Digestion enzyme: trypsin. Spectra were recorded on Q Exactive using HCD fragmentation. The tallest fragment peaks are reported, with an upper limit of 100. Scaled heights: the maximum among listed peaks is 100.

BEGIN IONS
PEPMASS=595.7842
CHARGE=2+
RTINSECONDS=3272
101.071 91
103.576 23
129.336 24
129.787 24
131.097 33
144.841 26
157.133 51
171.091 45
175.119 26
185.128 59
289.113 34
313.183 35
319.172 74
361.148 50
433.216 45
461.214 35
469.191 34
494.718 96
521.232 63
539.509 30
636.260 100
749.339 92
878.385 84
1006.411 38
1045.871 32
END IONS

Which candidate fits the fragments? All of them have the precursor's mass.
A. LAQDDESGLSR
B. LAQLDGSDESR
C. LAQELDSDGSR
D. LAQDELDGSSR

Candidate C: LAQELDSDGSR.

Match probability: 0.99
Fragment matches: 101.07 is immonium Q, 157.13 is a(2), 175.12 is y(1), 185.13 is b(2), 313.18 is b(3), 319.17 is y(3), 494.72 is y(9)-H2O^2, 521.23 is y(5), 636.26 is y(6), 749.34 is y(7), 878.39 is y(8)